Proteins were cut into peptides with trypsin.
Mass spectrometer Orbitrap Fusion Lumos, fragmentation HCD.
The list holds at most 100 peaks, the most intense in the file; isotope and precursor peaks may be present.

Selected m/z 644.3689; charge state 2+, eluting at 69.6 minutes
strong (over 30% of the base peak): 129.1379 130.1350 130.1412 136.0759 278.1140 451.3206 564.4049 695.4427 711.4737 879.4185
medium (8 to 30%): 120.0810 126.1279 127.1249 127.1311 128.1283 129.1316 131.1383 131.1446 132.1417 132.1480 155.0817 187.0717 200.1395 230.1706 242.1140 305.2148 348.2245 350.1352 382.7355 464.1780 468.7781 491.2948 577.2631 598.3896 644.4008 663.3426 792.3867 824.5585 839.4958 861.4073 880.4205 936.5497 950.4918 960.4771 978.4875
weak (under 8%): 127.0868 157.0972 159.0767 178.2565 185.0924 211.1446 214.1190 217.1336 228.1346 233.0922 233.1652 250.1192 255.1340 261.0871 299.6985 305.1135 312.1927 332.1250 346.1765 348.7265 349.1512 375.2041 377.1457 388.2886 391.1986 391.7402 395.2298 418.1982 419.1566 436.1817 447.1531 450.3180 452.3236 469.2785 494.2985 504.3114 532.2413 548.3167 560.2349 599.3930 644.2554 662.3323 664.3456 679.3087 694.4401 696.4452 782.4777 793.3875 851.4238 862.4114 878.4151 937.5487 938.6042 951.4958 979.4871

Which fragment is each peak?
120.0810 immonium F; 126.1279 reporter; 127.1249 reporter; 127.1311 reporter; 128.1283 reporter; 129.1316 reporter; 129.1379 reporter; 130.1350 reporter; 130.1412 reporter; 131.1383 reporter; 131.1446 reporter; 132.1417 reporter; 132.1480 reporter; 136.0759 immonium Y; 159.0767 a2; 187.0717 b2; 305.2148 tag ion; 332.1250 b3-H2O; 349.1512 int AYN; 350.1352 b3; 375.2041 int NIF; 391.1986 int YNI; 436.1817 a4; 447.1531 b4-NH3; 451.3206 y1; 452.3236 y1 M+1; 464.1780 b4; 560.2349 b5-NH3; 564.4049 y2; 577.2631 b5; 694.4401 y3-NH3; 711.4737 y3; 824.5585 y4; 938.6042 y5

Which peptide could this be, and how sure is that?
DAYNIFLK(tmtpro) - very high, 99%

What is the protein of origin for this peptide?
Leucine-rich PPR motif-containing protein, mitochondrial (Lrpprc, Q6PB66), residues 1049 to 1056.

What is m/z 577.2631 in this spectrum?
That's b5 at m/z 577.2631, in other words the first 5 residues (DAYNI), charge 1+.

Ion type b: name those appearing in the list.
b2, b3, b4 and b5.

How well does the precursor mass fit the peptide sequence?
Theoretical m/z 644.3670; mass error +2.9 ppm.